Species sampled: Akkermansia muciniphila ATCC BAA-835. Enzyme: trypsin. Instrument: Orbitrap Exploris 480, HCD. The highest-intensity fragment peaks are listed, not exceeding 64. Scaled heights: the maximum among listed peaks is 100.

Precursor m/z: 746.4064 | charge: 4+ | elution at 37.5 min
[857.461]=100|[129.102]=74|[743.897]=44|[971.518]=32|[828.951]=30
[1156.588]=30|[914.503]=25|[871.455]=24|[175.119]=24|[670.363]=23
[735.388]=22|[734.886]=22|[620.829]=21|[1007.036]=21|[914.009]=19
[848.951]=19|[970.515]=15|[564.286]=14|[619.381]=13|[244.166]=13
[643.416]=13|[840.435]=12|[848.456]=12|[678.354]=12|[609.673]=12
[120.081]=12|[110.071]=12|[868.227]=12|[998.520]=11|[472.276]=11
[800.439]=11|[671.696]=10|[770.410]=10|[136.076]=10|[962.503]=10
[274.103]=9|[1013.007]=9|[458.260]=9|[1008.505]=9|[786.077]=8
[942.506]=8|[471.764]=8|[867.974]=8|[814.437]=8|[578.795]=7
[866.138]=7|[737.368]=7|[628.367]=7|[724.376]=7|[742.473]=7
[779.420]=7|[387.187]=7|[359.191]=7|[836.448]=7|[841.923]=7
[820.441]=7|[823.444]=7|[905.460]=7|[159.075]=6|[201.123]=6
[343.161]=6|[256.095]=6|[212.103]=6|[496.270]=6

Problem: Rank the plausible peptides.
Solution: GTDIKLGEGVADLGGLFVLGTERHESRR
Assignment confidence: 0.90

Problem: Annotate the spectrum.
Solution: 857.461 -> y15^2 | 743.897 -> y12^2 | 971.518 -> y17^2 | 828.951 -> y14^2 | 1156.588 -> b12 | 914.503 -> y16^2+i | 871.455 -> b9 | 175.119 -> y1 | 670.363 -> y11^2 | 735.388 -> y12-17^2 | 734.886 -> y12-18^2 | 620.829 -> y10^2 | 1007.036 -> y18^2 | 914.009 -> y16^2 | 848.951 -> y15-17^2 | 970.515 -> b10 | 564.286 -> y9^2 | 848.456 -> y15-18^2 | 609.673 -> y16^3 | 120.081 -> imm(F) | 110.071 -> imm(H) | 998.520 -> y18-17^2 | 800.439 -> y13^2 | 671.696 -> y18^3 | 962.503 -> y17-18^2 | 274.103 -> b3 | 458.260 -> int TDIK | 814.437 -> b8 | 578.795 -> b12^2 | 866.138 -> y24^3 | 628.367 -> b6 | 387.187 -> b4 | 359.191 -> a4 | 820.441 -> y14-17^2 | 823.444 -> y23^3 | 159.075 -> b2 | 343.161 -> int GEGV | 256.095 -> b3-18 | 496.270 -> y12^3

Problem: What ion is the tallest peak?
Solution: The peak at m/z 857.461 is the ion y15^2, which here means the last 15 residues (GGLFVLGTERHESRR), charge 2+.